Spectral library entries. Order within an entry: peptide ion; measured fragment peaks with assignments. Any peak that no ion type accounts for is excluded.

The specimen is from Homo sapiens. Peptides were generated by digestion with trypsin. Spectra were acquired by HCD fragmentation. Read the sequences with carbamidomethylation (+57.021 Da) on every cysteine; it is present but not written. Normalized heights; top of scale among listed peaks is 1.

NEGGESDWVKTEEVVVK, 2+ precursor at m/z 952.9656
129.1021 [0.78] (y1-H2O)
130.0860 [0.25] (y1-NH3)
147.1125 [0.75] (y1)
216.0975 [0.27] (a2)
226.0819 [0.16] (b2-H2O)
228.1699 [0.14] (y2-H2O)
244.0922 [0.51] (b2)
246.1807 [1.00] (y2)
345.2488 [0.43] (y3)
358.1354 [0.14] (b4)
444.3173 [0.19] (y4)
487.1769 [0.21] (b5)
689.2364 [0.22] (b7)
731.3072 [0.35] (b13^2)
780.8422 [0.24] (b14^2)
785.4370 [0.12] (y7-H2O)
831.4225 [0.51] (y15^2)
895.9435 [0.17] (y16^2)
931.5437 [0.31] (y8)
943.9589 [0.18] (p-H2O^2)
944.4526 [0.54] (p-NH3^2)
974.3825 [0.17] (b9)
1030.6107 [0.18] (y9)
1216.6934 [0.17] (y10)
1418.7498 [0.15] (y12)
1659.7489 [0.13] (b15)
Estimated probability: 99%

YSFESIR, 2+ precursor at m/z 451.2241
120.0808 [0.32] (imm. F)
136.0755 [1.00] (imm. Y)
173.1284 [0.11] (internal-SI-CO)
175.1186 [0.19] (y1)
201.1231 [0.19] (internal-SI)
207.1122 [0.05] (internal-SF-CO)
223.1075 [0.33] (a2)
235.1075 [0.04] (internal-SF)
251.1026 [0.13] (b2)
277.1188 [0.04] (internal-FE)
288.2030 [0.05] (y2)
326.1792 [0.02] (y5^2)
358.2060 [0.03] (y3-NH3)
364.1490 [0.04] (internal-SFE)
375.2339 [0.25] (y3)
486.2660 [0.04] (y4-H2O)
504.2784 [0.28] (y4)
634.3225 [0.04] (y5-NH3)
651.3449 [0.66] (y5)
720.3653 [0.07] (y6-H2O)
721.3539 [0.04] (y6-NH3)
738.3757 [0.72] (y6)
Estimated probability: 99%